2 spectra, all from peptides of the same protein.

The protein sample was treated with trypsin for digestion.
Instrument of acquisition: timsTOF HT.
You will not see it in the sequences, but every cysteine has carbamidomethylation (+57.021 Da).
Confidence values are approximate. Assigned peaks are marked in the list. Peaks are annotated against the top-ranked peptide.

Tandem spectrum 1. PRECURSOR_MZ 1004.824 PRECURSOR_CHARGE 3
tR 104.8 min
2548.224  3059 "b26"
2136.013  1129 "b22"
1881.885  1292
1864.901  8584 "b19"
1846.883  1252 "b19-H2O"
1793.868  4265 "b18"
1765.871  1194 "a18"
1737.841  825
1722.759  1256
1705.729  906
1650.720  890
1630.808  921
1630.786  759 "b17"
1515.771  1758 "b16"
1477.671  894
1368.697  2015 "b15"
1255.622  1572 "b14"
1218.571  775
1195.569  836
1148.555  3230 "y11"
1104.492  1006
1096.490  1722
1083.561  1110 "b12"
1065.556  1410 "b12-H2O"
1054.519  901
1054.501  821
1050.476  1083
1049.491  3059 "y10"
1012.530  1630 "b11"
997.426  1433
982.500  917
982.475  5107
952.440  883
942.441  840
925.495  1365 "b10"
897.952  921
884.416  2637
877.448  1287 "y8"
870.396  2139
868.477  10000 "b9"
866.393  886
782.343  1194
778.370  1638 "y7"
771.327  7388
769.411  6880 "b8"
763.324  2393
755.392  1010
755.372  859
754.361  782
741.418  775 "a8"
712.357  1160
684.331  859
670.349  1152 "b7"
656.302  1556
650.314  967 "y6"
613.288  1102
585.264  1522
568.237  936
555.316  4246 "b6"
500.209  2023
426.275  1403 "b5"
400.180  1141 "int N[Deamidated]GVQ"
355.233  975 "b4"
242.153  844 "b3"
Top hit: GLALAEDVVGSAGDLFDYAVN[Deamidated]GVQNAADLF, probability 0.95

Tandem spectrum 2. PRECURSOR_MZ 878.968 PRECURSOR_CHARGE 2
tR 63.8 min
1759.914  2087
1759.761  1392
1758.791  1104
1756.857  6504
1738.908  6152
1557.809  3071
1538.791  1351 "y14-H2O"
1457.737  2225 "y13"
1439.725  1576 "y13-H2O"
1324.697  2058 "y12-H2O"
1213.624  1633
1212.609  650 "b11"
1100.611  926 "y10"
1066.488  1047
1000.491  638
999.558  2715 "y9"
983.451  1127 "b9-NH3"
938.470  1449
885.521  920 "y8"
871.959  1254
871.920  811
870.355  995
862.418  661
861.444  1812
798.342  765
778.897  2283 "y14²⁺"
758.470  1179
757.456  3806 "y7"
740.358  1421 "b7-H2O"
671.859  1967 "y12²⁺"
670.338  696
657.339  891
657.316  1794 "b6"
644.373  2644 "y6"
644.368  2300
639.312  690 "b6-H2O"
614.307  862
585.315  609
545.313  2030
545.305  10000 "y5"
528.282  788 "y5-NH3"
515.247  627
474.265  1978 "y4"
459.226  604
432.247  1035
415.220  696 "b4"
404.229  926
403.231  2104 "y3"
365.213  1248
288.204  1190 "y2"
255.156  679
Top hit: SIVDQNTNQLVAADLR, probability 0.99

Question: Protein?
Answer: Uncharacterized protein (A0A6M4B796, Pseudomonas phage).

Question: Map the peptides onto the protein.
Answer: SIVDQNTNQLVAADLR (15-30), GLALAEDVVGSAGDLFDYAVNGVQNAADLF (150-179).

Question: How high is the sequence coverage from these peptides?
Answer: The protein has 179 residues and they cover 46 of them (26%).